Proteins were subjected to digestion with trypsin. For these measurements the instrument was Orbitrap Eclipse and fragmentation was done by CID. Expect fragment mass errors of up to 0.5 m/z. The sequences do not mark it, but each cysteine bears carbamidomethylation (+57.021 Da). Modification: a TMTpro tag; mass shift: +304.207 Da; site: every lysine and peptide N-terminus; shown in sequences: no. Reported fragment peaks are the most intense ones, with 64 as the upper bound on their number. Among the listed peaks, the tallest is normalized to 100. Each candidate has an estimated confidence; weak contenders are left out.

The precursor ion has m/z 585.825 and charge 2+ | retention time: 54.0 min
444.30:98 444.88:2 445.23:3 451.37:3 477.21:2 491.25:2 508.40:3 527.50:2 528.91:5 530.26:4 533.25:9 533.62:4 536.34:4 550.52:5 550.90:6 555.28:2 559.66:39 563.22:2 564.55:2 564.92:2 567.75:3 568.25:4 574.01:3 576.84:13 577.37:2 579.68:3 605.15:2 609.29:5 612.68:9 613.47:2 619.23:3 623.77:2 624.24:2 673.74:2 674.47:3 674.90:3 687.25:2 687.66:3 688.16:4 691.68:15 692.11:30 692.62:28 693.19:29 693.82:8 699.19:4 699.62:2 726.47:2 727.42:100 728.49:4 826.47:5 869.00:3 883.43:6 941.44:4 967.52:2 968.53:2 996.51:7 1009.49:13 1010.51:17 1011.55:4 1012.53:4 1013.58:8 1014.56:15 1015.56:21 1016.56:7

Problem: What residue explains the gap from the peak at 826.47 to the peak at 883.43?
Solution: Taking the difference yields 56.96, in agreement with glycine (G), residue mass 57.02.

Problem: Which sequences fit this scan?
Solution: GSYDVGLR (confidence 98%)

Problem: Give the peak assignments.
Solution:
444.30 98 y4
444.88 2 ?
445.23 3 ?
451.37 3 ?
477.21 2 ?
491.25 2 ?
508.40 3 ?
527.50 2 ?
528.91 5 ?
530.26 4 ?
533.25 9 ?
533.62 4 ?
536.34 4 ?
550.52 5 ?
550.90 6 ?
555.28 2 ?
559.66 39 y5
563.22 2 ?
564.55 2 ?
564.92 2 ?
567.75 3 ?
568.25 4 ?
574.01 3 ?
576.84 13 parent-H2O²⁺
577.37 2 ?
579.68 3 ?
605.15 2 ?
609.29 5 ?
612.68 9 ?
613.47 2 ?
619.23 3 ?
623.77 2 ?
624.24 2 ?
673.74 2 ?
674.47 3 ?
674.90 3 ?
687.25 2 ?
687.66 3 ?
688.16 4 ?
691.68 15 ?
692.11 30 ?
692.62 28 ?
693.19 29 ?
693.82 8 ?
699.19 4 ?
699.62 2 ?
726.47 2 ?
727.42 100 b4
728.49 4 b4 iso1
826.47 5 b5
869.00 3 ?
883.43 6 b6
941.44 4 ?
967.52 2 ?
968.53 2 ?
996.51 7 b7
1009.49 13 ?
1010.51 17 ?
1011.55 4 ?
1012.53 4 ?
1013.58 8 ?
1014.56 15 ?
1015.56 21 ?
1016.56 7 ?

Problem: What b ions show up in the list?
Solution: b4, b5, b6 and b7.

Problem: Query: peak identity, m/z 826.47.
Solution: m/z 826.47 is due to b5, that is, the first 5 residues (GSYDV), charge 1+.

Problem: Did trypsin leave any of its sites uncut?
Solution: Zero missed sites.